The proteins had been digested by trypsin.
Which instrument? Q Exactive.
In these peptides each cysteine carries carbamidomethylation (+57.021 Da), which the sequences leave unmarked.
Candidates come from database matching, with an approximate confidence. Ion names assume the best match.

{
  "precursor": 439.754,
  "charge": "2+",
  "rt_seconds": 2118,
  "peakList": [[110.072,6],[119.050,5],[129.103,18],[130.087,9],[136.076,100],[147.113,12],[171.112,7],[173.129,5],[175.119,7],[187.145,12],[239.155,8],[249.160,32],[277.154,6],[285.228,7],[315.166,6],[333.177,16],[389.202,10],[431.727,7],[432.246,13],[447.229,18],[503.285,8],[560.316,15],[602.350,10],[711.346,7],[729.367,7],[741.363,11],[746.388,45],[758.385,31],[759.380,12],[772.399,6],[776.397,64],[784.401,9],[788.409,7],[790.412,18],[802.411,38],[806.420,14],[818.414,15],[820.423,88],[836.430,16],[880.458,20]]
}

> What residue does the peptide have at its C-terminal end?
K, lysine.

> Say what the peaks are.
{"y1-H2O": 129.103, "y1-NH3": 130.087, "Imm-Y": 136.076, "y1": 147.113, "a2": 249.160, "b2": 277.154, "y3-H2O": 315.166, "y3": 333.177, "y4": 432.246, "y5": 503.285, "y6": 602.350}

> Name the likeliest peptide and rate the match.
YLVAVGEK
Estimated confidence: 99%

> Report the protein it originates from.
Small ribosomal subunit protein bS20 (rpsT, A0A0B7GX13, Treponema phagedenis), residues 35 to 42.

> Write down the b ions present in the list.
b2.

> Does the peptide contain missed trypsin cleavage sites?
No missed cleavages.